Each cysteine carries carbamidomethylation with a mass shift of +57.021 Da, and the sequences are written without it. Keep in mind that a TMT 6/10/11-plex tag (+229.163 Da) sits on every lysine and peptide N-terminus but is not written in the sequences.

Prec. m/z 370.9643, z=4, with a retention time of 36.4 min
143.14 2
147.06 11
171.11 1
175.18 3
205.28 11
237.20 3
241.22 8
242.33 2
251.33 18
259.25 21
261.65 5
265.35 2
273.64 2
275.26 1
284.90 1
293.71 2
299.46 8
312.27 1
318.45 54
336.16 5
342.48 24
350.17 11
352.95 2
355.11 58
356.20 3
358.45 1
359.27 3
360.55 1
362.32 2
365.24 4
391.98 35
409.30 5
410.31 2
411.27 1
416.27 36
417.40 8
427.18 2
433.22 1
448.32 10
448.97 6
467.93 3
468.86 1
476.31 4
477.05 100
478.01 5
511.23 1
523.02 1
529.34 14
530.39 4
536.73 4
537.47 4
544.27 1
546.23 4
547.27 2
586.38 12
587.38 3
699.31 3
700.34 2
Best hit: EGIGLVHHPHR (confidence 99%)
Formula: C63[13C]4H106N21[15N]O16 | Theoretical neutral mass: 1479.8262 Da | Mass error: +1.3 ppm | Share of listed intensity explained: 63% | Cleavages seen: 9 of 10 | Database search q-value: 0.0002 | From protein: WD40 repeat-containing protein SMU1 (PAPYR_6118, A0ABQ8UKC7) | Location: 562-572 | Residues whose order the peaks leave open: P9-H10
Identified fragments:
m/z 175.18: y1
m/z 205.28: y3^2+
m/z 318.45: y8^3+
m/z 342.48: y5^2+
m/z 350.17: b5^2+
m/z 359.27: b1
m/z 391.98: y6^2+
m/z 409.30: y3
m/z 410.31: y3 iso1
m/z 416.27: b2
m/z 417.40: b2 iso1
m/z 448.32: y7^2+
m/z 477.05: y8^2+
m/z 529.34: b3
m/z 530.39: b3 iso1
m/z 546.23: y4
m/z 547.27: y4 iso1
m/z 586.38: b4
m/z 587.38: b4 iso1
m/z 699.31: b5
m/z 700.34: b5 iso1

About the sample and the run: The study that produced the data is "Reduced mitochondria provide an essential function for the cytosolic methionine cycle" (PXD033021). Organism(s): Paratrimastix pyriformis. Conditions of this sample: material: cells; tmt channels: differential centrifugation subcellular fractions (LOPIT). Protein cleavage by trypsin. The peptide ions were fragmented by CID; the mass spectrometer was Orbitrap Fusion. Fragment masses are of low resolution, good to about 0.5 m/z.